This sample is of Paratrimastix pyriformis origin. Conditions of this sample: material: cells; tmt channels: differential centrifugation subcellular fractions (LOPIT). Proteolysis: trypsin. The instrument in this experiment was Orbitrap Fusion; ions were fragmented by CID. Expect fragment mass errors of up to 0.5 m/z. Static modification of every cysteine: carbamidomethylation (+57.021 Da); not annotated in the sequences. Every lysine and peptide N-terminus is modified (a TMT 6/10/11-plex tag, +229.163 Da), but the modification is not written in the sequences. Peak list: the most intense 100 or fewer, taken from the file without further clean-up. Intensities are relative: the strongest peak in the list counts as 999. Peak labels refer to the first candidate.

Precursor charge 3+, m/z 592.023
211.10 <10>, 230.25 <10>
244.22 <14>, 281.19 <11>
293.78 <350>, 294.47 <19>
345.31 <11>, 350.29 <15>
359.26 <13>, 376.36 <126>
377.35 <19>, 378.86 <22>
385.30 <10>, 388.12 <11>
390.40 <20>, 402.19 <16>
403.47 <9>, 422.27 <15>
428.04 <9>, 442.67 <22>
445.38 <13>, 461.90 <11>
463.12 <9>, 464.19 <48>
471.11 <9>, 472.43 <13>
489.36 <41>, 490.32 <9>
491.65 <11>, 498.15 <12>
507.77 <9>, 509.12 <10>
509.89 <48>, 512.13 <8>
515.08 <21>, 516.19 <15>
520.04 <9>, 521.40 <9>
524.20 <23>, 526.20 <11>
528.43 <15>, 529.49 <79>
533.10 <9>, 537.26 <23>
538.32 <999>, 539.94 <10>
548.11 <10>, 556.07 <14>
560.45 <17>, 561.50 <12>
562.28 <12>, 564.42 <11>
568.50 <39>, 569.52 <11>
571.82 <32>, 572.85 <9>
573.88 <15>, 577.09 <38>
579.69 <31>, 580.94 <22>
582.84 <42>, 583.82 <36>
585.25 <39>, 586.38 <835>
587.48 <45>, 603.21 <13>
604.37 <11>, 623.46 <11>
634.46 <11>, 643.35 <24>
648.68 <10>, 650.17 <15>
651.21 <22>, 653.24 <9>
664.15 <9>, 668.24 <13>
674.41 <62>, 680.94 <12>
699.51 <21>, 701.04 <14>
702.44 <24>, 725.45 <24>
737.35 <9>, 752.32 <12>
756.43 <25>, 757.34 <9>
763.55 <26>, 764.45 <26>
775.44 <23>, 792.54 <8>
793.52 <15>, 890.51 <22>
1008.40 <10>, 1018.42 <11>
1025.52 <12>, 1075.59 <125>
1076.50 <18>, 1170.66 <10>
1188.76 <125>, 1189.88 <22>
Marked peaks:
m/z 376.36: y1
m/z 489.36: y2
m/z 586.38: y3
m/z 293.78: y3 2+
m/z 699.51: y4
m/z 756.43: y5
m/z 378.86: y5 2+
m/z 464.19: b2
m/z 674.41: b4
m/z 775.44: b5
m/z 890.51: b6
m/z 509.89: b7 2+
m/z 1075.59: b8
m/z 538.32: b8 2+
m/z 1188.76: b9
m/z 643.35: b10 2+
m/z 568.50: y3-H2O
m/z 377.35: y1 iso1
m/z 490.32: y2 iso1
m/z 569.52: y3-H2O iso1
m/z 587.48: y3 iso1
m/z 757.34: y5 iso1
m/z 1076.50: b8 iso1
m/z 1189.88: b9 iso1
Likeliest peptide: SFPLTDQGLPLK [99%]
Formula: C77[13C]8H138N16[15N]2O22
Calculated mass: 1773.0442 Da
Matched intensity: 72%
Residues the ladder does not order: S1-F2, P3-L4